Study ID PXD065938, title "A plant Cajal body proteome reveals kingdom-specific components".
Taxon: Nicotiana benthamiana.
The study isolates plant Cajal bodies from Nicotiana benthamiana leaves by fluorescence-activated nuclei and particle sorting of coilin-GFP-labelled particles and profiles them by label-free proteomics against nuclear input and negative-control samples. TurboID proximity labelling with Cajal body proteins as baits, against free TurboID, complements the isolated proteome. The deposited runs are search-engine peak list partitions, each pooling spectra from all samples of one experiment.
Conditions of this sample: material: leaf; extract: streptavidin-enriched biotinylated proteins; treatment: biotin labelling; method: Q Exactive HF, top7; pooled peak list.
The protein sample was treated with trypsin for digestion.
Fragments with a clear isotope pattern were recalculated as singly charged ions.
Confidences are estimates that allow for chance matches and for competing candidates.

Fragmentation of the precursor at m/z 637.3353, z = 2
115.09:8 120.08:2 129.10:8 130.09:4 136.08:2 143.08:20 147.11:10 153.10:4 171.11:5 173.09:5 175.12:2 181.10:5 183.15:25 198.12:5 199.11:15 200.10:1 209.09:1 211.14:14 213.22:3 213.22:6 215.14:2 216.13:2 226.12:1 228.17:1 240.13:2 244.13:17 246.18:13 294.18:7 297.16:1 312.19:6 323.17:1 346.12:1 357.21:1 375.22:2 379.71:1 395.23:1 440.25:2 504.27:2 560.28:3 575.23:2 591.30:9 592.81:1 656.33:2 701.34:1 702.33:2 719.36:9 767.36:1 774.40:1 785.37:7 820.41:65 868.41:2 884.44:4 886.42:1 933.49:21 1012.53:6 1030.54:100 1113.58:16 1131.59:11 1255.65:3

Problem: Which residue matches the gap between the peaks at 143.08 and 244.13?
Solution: Taking the difference yields 101.05, in agreement with threonine (T), residue mass 101.05.

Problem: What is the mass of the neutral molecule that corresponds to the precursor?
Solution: (m/z − 1.00728) × 2 = 1272.656 Da.

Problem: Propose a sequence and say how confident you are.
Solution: AATPITQSEEVK (0.99)

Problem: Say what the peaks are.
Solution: 115.09 -> a2 | 129.10 -> y1-H2O | 130.09 -> y1-NH3 | 143.08 -> b2 | 147.11 -> y1 | 171.11 -> internal TP-CO | 173.09 -> internal AT | 181.10 -> internal TP-H2O | 183.15 -> internal PI-CO | 199.11 -> internal TP | 211.14 -> internal PI | 215.14 -> internal IT | 216.13 -> a3 | 226.12 -> b3-H2O | 228.17 -> y2-H2O | 244.13 -> b3 | 246.18 -> y2 | 294.18 -> internal TPI-H2O | 312.19 -> internal TPI | 323.17 -> b4-H2O | 346.12 -> internal SEE | 357.21 -> y3-H2O | 375.22 -> y3 | 440.25 -> internal PITQ | 504.27 -> y4 | 591.30 -> y5 | 592.81 -> y11-H2O++ | 656.33 -> internal PITQSE | 701.34 -> y6-H2O | 702.33 -> y6-NH3 | 719.36 -> y6 | 820.41 -> y7 | 933.49 -> y8 | 1012.53 -> y9-H2O | 1030.54 -> y9 | 1113.58 -> y10-H2O | 1131.59 -> y10